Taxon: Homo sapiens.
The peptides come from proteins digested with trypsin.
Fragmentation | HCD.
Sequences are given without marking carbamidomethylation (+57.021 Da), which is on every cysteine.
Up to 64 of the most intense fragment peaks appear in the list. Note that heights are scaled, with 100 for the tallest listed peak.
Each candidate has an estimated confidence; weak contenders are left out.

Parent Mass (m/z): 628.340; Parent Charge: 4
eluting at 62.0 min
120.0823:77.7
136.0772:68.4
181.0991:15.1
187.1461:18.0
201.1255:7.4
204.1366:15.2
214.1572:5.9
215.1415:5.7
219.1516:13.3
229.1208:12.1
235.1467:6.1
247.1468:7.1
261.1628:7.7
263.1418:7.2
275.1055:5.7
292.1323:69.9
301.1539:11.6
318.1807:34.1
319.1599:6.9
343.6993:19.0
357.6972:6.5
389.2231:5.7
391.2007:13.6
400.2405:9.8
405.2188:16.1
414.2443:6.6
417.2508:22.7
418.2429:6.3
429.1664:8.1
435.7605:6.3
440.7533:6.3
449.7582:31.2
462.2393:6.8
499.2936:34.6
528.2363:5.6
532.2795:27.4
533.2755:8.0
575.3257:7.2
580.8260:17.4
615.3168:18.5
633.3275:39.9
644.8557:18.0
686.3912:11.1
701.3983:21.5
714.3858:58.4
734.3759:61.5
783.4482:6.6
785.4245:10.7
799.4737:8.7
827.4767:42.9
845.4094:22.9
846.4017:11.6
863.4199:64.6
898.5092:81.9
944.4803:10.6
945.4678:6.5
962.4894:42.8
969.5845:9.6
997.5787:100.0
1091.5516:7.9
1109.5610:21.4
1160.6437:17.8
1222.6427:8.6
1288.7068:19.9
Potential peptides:
- TLDREVIAVYQLFVETTDVNGK - firm, 99%
Modifications: none
Intensity explained: 91%
Species: Homo sapiens
Observed mass: 2509.331 Da
Order taken from the database: T1-L2, D3-E5, G21-K22
Fragment ions: y2 = 204.1366; y3 = 318.1807; y4 = 417.2508; y5 = 532.2795; y6 = 633.3275; y7 = 734.3759; y8 = 863.4199; y9 = 962.4894; y10 = 1109.5610; y11 = 1222.6427; b2 = 215.1415; b5 = 615.3168; b6 = 714.3858; b6++ = 357.6972; b7 = 827.4767; b8 = 898.5092; b8++ = 449.7582; b9 = 997.5787; b9++ = 499.2936; b10 = 1160.6437; b10++ = 580.8260; b11 = 1288.7068; b11++ = 644.8557; b12++ = 701.3983; y3-NH3 = 301.1539; y8-H2O = 845.4094; y8-NH3 = 846.4017; y9-H2O = 944.4803; y9-NH3 = 945.4678; y10-H2O = 1091.5516; b8-H2O++ = 440.7533; a2 = 187.1461; a6 = 686.3912; a7 = 799.4737; a9 = 969.5845; int. LD-CO = 201.1255; int. FV-CO = 219.1516; int. LD = 229.1208; int. VY-CO = 235.1467; int. FV = 247.1468; int. LF = 261.1628; int. VY = 263.1418; int. YQ = 292.1323; int. QLF = 389.2231; int. VYQ = 391.2007; int. YQL = 405.2188; int. AVYQ = 462.2393; immonium F = 120.0823; immonium Y = 136.0772